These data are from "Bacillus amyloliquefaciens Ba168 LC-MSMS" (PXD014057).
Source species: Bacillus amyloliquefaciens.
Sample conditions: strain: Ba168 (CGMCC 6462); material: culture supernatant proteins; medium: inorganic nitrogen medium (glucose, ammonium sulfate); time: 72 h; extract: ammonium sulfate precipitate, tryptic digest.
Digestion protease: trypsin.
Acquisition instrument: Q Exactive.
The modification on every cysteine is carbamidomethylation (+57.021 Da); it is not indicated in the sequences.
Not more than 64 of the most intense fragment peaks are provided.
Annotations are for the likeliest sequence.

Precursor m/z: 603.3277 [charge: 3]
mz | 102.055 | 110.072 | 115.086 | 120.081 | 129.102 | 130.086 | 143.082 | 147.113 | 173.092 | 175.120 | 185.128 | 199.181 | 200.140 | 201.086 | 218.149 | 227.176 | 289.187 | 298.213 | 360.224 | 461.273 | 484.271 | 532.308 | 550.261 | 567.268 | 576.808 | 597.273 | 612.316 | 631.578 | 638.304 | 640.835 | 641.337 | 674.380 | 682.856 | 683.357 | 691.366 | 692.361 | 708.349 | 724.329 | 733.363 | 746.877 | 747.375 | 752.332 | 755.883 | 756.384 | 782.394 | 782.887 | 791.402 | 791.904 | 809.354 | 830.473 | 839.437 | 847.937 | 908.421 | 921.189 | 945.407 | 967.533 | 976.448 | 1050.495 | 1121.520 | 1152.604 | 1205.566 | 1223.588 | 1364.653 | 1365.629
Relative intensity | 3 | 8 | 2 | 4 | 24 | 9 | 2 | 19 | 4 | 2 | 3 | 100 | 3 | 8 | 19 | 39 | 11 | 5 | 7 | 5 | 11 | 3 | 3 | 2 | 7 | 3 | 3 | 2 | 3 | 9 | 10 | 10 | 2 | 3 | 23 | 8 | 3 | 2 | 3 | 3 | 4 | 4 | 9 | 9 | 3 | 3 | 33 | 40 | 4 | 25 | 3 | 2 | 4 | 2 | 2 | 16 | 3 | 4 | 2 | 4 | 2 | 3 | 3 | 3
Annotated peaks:
199.181 → a2
791.904 → y18^2+ iso1
227.176 → b2
791.402 → y18^2+
830.473 → y10
129.102 → y1-H2O
691.366 → y16^2+
147.113 → y1
218.149 → y2
967.533 → y11
484.271 → y11^2+
289.187 → y3
641.337 → y15^2+ iso1
674.380 → y8
640.835 → y15^2+
756.384 → y17^2+ iso1
755.883 → y17^2+
130.086 → y1-NH3
201.086 → internal AE
110.072 → imm. H
360.224 → y4
576.808 → y13^2+
461.273 → y5
298.213 → b3
173.092 → internal AT
1152.604 → y13
747.375 → y17-NH3^2+
185.128 → internal IA
782.394 → y18-H2O^2+
782.887 → y18-NH3^2+
532.308 → y6
102.055 → imm. E
200.140 → y2-H2O
839.437 → y19-NH3^2+
746.877 → y17-H2O^2+
683.357 → y16-NH3^2+ iso1
115.086 → internal AA-CO
847.937 → y19^2+
143.082 → internal AA
682.856 → y16-NH3^2+
Call: IIAETGAGQHGVAAATAAAK (secure, 99%)
Modified residues: none
Calculated mass: 1806.9588 Da
Precursor mass error: +1.4 ppm
Cleavages seen: 15 of 19
Protein: Tryptophan synthase beta chain (trpB, A2RH53)
Residues: 109-128
Species: Bacillus amyloliquefaciens
Neutral mass: 1806.961 Da
Order not shown by the fragments: G6-A7, G8-Q9, G11-V12